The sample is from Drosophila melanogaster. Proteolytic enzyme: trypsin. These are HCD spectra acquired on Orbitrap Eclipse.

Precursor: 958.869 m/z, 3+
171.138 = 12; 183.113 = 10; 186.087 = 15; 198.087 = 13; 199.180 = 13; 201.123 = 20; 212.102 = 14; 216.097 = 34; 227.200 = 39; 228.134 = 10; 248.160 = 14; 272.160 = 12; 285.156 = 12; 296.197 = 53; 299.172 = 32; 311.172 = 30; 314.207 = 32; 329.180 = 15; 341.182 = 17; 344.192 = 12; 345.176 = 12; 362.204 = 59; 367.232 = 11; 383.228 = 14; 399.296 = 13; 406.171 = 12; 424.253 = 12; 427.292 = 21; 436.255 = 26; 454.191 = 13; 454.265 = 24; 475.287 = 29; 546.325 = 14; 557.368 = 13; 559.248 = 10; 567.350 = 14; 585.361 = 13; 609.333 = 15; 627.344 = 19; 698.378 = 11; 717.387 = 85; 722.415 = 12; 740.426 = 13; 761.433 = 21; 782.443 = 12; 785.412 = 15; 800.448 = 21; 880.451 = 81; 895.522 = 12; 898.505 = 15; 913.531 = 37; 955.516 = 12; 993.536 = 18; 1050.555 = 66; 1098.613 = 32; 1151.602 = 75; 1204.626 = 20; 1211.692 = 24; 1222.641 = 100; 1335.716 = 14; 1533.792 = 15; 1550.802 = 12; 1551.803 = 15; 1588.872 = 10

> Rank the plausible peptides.
1. LSLLSASQLGQIINTIATGLYGNAINTK	0.99

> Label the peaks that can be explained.
183.113: b2-H2O
186.087: int GQ
198.087: int SQ-H2O
201.123: b2
216.097: int SQ
228.134: int IN
248.160: y2
272.160: int LSA
296.197: b3-H2O
299.172: int QLG
311.172: int SQL-H2O
314.207: b3
329.180: int SQL
344.192: y3-H2O
345.176: y3-NH3
362.204: y3
399.296: a4
406.171: int YGNA
427.292: b4
475.287: y4
546.325: y5
557.368: a6
567.350: b6-H2O
585.361: b6
717.387: y7
782.443: b8-H2O
800.448: b8
880.451: y8
895.522: b9-H2O
913.531: b9
993.536: y9
1050.555: y10
1098.613: b11
1151.602: y11
1204.626: y12-H2O
1211.692: b12
1222.641: y12
1335.716: y13
1533.792: y15-NH3
1550.802: y15
1551.803: y15 13C

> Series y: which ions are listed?
y2, y3, y4, y5, y7, y8, y9, y10, y11, y12, y13 and y15.

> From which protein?
Receptor-mediated endocytosis protein 6 homolog (CG1657, Q9VZ08), residues 127 to 154.

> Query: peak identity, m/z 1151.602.
m/z 1151.602 is assigned as y11, that is, the last 11 residues (TGLYGNAINTK), charge 1+.